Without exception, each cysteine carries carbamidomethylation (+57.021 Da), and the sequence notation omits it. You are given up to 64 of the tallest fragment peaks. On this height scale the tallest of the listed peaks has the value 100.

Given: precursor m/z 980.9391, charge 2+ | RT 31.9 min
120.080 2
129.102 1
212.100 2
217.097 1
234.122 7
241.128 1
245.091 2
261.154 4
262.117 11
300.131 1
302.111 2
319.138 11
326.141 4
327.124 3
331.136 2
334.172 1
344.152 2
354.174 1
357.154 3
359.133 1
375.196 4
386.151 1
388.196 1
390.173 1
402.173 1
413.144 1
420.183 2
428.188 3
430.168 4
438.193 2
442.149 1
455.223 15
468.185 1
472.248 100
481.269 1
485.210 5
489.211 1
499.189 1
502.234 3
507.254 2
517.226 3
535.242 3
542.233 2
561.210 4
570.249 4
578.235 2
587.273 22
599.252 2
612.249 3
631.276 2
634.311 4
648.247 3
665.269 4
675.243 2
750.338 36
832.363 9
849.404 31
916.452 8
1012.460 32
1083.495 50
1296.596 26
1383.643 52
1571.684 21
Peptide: NFGAGMSGGVAYVYDPNNK
Chance of being right: 99%
Close rivals: none close
Mass error: -7.6 ppm
Intensity explained: 76%
Bond coverage: 13 of 18
Order taken from the database: N1-F2, G5-M6, G8-V10, N18-K19
Explained peaks:
120.080 2 F immonium
129.102 1 y1-H2O
212.100 2 int. PN
217.097 1 ?
234.122 7 a2
241.128 1 ?
245.091 2 b2-NH3
261.154 4 y2
262.117 11 b2
300.131 1 ?
302.111 2 b3-NH3
319.138 11 b3
326.141 4 int. PNN
327.124 3 ?
331.136 2 ?
334.172 1 int. VAY
344.152 2 ?
354.174 1 ?
357.154 3 ?
359.133 1 ?
375.196 4 y3
386.151 1 ?
388.196 1 ?
390.173 1 b4
402.173 1 ?
413.144 1 ?
420.183 2 ?
428.188 3 ?
430.168 4 b5-NH3
438.193 2 ?
442.149 1 ?
455.223 15 y4-NH3
468.185 1 ?
472.248 100 y4
481.269 1 ?
485.210 5 ?
489.211 1 ?
499.189 1 ?
502.234 3 ?
507.254 2 ?
517.226 3 ?
535.242 3 ?
542.233 2 ?
561.210 4 b6-NH3
570.249 4 y5-NH3
578.235 2 b6
587.273 22 y5
599.252 2 ?
612.249 3 ?
631.276 2 ?
634.311 4 ?
648.247 3 ?
665.269 4 b7
675.243 2 ?
750.338 36 y6
832.363 9 ?
849.404 31 y7
916.452 8 ?
1012.460 32 y8
1083.495 50 y9
1296.596 26 ?
1383.643 52 y13
1571.684 21 ?

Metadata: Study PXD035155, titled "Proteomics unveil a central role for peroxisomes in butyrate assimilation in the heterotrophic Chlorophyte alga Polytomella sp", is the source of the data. This one is from Polytomella sp. SAG 198.80. Recorded for this sample: strain: SAG 198.80; material: cells; medium: HAP medium with acetate (1 gC/L); time: exponential growth phase. Protease: trypsin. Mass spectrometer: Q Exactive HF.